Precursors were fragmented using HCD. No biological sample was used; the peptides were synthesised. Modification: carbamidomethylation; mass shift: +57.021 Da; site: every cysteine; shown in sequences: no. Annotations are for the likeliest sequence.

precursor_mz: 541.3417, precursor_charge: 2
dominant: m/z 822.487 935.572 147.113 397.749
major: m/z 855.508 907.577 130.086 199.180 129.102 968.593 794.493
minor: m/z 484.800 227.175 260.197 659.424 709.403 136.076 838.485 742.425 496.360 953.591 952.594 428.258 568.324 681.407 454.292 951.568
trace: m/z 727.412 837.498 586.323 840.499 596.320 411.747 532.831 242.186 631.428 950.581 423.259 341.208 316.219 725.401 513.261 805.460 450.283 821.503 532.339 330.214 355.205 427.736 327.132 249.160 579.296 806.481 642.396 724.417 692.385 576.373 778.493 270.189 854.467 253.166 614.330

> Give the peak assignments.
129.102 y(1)-H2O, 130.086 y(1)-NH3, 136.076 imm. Y, 147.113 y(1), 199.180 a(2), 227.175 b(2), 242.186 y(2)-H2O, 260.197 y(2), 327.132 internal YY, 330.214 b(5)++, 411.747 b(6)++, 423.259 y(3), 428.258 y(6)++, 484.800 y(7)++, 496.360 b(4), 532.339 precursor-H2O++, 532.831 precursor-NH3++, 586.323 y(4), 596.320 internal IRYY, 631.428 a(5), 642.396 b(5)-NH3, 659.424 b(5), 725.401 y(5)-NH3, 742.425 y(5), 794.493 a(6), 805.460 b(6)-NH3, 822.487 b(6), 838.485 y(6)-NH3, 855.508 y(6), 907.577 a(7), 935.572 b(7), 951.568 y(7)-NH3, 968.593 y(7)

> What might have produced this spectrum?
  ILIRYYIK (prob. 0.99)

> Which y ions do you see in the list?
y1, y2, y3, y4, y5, y6 and y7.